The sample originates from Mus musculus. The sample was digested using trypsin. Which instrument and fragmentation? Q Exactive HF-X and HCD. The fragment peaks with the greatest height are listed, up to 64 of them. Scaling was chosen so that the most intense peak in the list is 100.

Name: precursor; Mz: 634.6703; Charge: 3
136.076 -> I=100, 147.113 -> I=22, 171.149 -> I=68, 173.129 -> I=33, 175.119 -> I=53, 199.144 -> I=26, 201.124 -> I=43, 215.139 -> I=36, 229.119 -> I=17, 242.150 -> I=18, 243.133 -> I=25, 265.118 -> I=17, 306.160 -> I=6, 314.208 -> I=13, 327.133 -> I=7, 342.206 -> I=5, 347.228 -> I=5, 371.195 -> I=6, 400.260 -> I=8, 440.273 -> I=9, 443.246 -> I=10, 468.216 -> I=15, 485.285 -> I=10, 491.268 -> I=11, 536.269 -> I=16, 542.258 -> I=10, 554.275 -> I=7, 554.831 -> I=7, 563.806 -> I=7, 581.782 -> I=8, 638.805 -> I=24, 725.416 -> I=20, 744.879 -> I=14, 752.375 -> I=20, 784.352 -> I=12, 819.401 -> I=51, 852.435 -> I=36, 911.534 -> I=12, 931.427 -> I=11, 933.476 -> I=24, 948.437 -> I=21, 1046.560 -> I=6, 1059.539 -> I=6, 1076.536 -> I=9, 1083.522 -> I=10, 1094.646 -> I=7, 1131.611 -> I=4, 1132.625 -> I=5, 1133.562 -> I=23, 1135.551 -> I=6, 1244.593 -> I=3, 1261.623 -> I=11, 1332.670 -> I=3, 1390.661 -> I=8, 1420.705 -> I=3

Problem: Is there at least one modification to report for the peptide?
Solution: No modification to report.

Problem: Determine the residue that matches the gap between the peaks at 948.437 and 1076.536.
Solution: The gap comes to 128.099. The residue that fits is lysine (K), residue mass 128.095.

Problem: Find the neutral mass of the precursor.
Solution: 1900.989 Da, i.e. (m/z − 1.00728) × 3.

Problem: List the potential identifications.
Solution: VVSLLEQGKEPWMVMR, 99%

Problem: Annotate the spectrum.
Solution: 171.15: a2 | 175.12: y1 | 819.40: y6 | 852.44: y14++ | 199.14: b2 | 1133.56: y9 | 948.44: y7 | 752.38: y12++ | 536.27: y4 | 314.21: SLL internal | 1261.62: y10 | 1076.54: y8 | 1390.66: y11 | 306.16: y2 | 371.20: LEQ internal | 1244.59: y10-NH3

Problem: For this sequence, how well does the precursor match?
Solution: The error is -0.7 ppm relative to the theoretical m/z of 634.6707.

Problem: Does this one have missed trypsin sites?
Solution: Missed cleavage count: 1; located after K9.

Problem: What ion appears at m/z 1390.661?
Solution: The ion observed at m/z 1390.661 is y11. It represents the last 11 residues (EQGKEPWMVMR), charge 1+.

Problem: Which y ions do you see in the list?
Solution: y1, y2, y4, y6, y7, y8, y9, y10, y11, y12 and y14.